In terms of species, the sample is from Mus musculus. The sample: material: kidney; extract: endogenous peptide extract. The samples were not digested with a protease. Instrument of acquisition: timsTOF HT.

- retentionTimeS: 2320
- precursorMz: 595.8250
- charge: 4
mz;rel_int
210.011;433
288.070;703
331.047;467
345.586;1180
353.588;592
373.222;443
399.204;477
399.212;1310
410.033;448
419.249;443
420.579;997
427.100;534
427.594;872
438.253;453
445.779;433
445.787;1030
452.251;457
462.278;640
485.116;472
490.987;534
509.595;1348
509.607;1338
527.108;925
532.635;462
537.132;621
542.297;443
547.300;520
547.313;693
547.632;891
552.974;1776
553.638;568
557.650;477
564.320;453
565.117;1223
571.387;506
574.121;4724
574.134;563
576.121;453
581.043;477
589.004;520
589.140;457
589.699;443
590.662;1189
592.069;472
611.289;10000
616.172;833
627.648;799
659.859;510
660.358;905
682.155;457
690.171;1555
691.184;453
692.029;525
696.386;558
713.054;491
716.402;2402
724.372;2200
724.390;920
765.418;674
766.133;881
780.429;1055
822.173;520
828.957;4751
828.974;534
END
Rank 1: RQNPDIPQLEPSDYLRRLVA
Estimated probability: 0.90
Monoisotopic mass: 2379.2659 Da; Precursor error: +2.1 ppm; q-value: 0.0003; Organism: Mus musculus; Stretches of unproven order: R1-N3, P4-D5, E10-D13, Y14-A20
Explained peaks: y7++ = 445.779; y11++ = 659.859; y12++ = 716.402; y13++ = 780.429; y14++ = 828.957; y14+++ = 552.974; y15+++ = 590.662; b3+ = 399.212; b5+ = 611.289; b6+ = 724.372